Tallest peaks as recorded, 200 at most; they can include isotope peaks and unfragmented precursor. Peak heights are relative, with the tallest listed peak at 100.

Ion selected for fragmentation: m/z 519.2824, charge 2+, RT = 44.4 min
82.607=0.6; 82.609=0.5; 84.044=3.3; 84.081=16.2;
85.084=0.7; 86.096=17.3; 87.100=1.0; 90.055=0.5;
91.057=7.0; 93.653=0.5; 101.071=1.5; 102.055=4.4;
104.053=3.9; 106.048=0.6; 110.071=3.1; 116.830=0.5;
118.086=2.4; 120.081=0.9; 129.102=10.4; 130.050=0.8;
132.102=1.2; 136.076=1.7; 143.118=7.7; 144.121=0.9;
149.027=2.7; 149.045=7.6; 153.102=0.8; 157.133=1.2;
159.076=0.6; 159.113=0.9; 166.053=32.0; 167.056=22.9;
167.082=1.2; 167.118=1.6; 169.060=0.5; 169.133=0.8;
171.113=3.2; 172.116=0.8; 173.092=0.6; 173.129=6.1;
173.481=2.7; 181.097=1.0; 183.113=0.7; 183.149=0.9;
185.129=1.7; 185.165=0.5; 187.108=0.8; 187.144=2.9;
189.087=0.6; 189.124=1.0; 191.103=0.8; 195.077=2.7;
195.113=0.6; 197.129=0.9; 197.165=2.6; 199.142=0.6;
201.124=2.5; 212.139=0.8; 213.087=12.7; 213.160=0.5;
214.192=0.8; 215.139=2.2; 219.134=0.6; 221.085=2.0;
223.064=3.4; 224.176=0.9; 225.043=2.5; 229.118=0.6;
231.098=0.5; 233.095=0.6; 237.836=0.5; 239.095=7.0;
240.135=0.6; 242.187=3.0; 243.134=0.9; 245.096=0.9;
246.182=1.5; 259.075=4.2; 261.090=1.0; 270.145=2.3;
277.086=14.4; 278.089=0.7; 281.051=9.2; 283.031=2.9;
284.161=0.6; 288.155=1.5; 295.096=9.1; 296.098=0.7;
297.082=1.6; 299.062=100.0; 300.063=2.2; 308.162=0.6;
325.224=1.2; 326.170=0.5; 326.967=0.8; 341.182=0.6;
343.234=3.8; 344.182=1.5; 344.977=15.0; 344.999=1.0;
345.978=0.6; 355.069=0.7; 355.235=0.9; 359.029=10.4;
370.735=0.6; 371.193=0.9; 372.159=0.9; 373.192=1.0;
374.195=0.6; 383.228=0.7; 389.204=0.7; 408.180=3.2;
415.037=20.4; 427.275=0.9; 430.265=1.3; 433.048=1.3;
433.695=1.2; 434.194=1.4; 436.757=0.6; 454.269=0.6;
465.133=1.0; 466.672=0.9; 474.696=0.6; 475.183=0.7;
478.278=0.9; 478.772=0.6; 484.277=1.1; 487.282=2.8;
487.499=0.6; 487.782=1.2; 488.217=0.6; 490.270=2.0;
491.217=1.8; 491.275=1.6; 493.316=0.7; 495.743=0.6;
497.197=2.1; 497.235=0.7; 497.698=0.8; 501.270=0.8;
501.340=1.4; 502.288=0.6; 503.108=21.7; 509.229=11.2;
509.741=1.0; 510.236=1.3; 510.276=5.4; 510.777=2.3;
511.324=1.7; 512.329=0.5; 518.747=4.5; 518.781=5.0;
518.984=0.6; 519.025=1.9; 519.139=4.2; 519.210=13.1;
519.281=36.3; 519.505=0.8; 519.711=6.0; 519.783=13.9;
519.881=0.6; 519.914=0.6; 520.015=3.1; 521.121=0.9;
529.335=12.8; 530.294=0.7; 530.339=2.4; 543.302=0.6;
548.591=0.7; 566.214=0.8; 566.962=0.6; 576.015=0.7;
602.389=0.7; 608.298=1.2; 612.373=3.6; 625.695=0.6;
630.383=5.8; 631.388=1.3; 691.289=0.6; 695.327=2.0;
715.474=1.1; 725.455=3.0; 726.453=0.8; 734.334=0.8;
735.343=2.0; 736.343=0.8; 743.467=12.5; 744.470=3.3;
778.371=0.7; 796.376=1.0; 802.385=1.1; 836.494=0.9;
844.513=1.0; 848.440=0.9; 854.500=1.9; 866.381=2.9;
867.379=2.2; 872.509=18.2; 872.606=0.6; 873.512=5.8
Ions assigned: 166.053 = y_1, 295.096 = y_2, 408.180 = y_3, 509.229 = y_4, 608.298 = y_5, 695.327 = y_6, 796.376 = y_7, 242.187 = b_2, 343.234 = b_3, 430.265 = b_4, 529.335 = b_5, 630.383 = b_6, 743.467 = b_7, 872.509 = b_8, 436.757 = b_8^2, 231.098 = y_2-64, 277.086 = y_2-18, 344.182 = y_3-64, 491.217 = y_4-18, 778.371 = y_7-18, 224.176 = b_2-18, 325.224 = b_3-18, 511.324 = b_5-18, 612.373 = b_6-18, 725.455 = b_7-18, 854.500 = b_8-18, 214.192 = a_2, 501.340 = a_5, 602.389 = a_6, 715.474 = a_7, 844.513 = a_8, 487.282 = parent-64^2, 510.276 = parent-18^2, 519.281 = parent^2, 270.145 = internal TSV-18, 288.155 = internal TSV, 389.204 = internal TSVT, 84.044 = imm E-18, 84.081 = imm K-17, 86.096 = imm L/I, 102.055 = imm E, 104.053 = imm M, 85.084 = imm K-17 M+1, 87.100 = imm L/I M+1, 278.089 = y_2-18 M+1, 296.098 = y_2 M+1, 487.782 = parent-64^2 M+1, 510.236 = y_4 M+1, 510.777 = parent-18^2 M+1, 512.329 = b_5-18 M+1, 519.783 = parent^2 M+1, 530.339 = b_5 M+1, 631.388 = b_6 M+1, 726.453 = b_7-18 M+1, 744.470 = b_7 M+1, 873.512 = b_8 M+1
Peptide call: KLTSVTLEM(+15.99)
How sure: near certain, 99%
Chemical formula: C44H80N10O16S
Calculated monoisotopic mass: 1036.5474 Da
Precursor mass error: +2.7 ppm
Share of listed intensity explained: 39%
Backbone bonds with an ion: 7 of 8
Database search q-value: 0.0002
Taxon: Homo sapiens
Precursor neutral mass: 1036.550 Da

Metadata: Sampled organism(s): Homo sapiens. The sample: run type: fraction series; strain: SK-N-MC expressing HLA-A*02:01; material: cells; health: Ewing sarcoma; treatment: interferon gamma; dose: 100 IU/mL; time: 24 h; extract: HLA class I peptides (bb7.2 immunoprecipitation); fraction: 1. No digest: the peptides were measured without adding a protease. Note that the data were acquired on Orbitrap Fusion with HCD fragmentation.